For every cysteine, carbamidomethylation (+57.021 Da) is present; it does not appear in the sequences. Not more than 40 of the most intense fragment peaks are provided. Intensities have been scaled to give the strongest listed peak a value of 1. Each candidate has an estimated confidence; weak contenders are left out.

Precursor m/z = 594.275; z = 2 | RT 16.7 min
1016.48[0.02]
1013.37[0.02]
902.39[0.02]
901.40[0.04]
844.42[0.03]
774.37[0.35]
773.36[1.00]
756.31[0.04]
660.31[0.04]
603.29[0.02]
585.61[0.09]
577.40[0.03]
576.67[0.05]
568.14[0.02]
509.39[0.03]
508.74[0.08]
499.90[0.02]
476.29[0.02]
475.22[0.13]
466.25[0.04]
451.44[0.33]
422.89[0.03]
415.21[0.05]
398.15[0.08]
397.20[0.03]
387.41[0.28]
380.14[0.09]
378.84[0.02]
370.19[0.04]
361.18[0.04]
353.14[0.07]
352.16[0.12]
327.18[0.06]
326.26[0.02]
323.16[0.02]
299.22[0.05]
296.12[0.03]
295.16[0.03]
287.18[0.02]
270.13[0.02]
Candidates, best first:
#1 GNDGAP[Oxidation]GKNGER, probability 0.90
Theoretical neutral mass: 1186.5327 Da
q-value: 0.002
Protein: Collagen alpha-1(III) chain (Col3a1, P08121)
Taxon: Mus musculus
Residues the ladder does not order: G1-N2, G10-E11
Ions assigned:
270.13 → b3-NH3
327.18 → b4-NH3
361.18 → y3
387.41 → y7++
397.20 → b5-H2O
398.15 → b5-NH3
415.21 → b5
422.89 → y8++
451.44 → y9++
475.22 → y4
476.29 → y4 isotope
508.74 → y10++
585.61 → prec-H2O++
603.29 → y5
660.31 → y6
756.31 → y7-NH3
773.36 → y7
774.37 → y7 isotope
844.42 → y8
901.40 → y9
902.39 → y9 isotope
1013.37 → b11
1016.48 → y10

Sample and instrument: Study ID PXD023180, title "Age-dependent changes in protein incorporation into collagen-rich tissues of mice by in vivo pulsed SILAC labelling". The sample material stems from Mus musculus. The peptides come from proteins digested with trypsin. The experiment used CID for fragmentation. Fragments were measured at unit resolution, so match them within 0.5 m/z.